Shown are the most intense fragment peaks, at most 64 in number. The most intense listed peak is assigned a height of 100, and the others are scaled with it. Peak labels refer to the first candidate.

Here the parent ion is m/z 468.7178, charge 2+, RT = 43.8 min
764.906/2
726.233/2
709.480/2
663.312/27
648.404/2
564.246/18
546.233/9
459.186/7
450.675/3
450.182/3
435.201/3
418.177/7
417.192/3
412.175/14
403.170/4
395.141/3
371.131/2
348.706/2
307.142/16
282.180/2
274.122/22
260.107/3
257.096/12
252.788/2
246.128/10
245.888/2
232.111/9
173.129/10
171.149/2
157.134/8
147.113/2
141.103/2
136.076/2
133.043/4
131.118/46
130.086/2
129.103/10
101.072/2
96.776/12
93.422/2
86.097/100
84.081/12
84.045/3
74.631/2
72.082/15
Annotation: imm V = 72.082, imm E-H2O = 84.045, imm K-NH3 = 84.081, imm L/I = 86.097, imm Q = 101.072, y1-H2O = 129.103, y1-NH3 = 130.086, imm C(cam) = 133.043, y1 = 147.113, int. C(cam)V-CO = 232.111, a2 = 246.128, int. C(cam)V = 260.107, b2 = 274.122, y2 = 307.142, y6-H2O++ = 403.170, y6++ = 412.175, y3-H2O = 417.192, y3-NH3 = 418.177, y3 = 435.201, y4-H2O = 546.233, y4 = 564.246, y5 = 663.312
Best match: LC(cam)VEQC(cam)K (confidence 99%)
Formula: C37H65N11O13S2; Precursor error: +0.6 ppm; Cleavages seen: 6 of 6; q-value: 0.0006; Protein: RNA polymerase sigma factor RpoD (rpoD, P00579); Residues whose order the peaks leave open: none

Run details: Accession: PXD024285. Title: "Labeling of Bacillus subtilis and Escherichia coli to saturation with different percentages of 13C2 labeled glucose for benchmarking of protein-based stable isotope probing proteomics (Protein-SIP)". Organisms in this study: Escherichia coli and Bacillus subtilis subsp. subtilis 6051-HGW. Cell pellets lysed in SDS/DTT buffer at 95 °C, FASP tryptic digestion; 400-800 ng peptides on C18 precolumn and 50 cm PepMap C18 column, 140 min gradient, Q Exactive Plus, MS1 resolution 70,000, data-dependent MS/MS. Sample details: strain: K12; material: cells; medium: M9 minimal medium with glucose; treatment: glucose-2-13C labeling; dose: 0% 13C2 glucose (natural abundance). The peptides result from digestion with trypsin. For these measurements the instrument was Q Exactive Plus and fragmentation was done by HCD.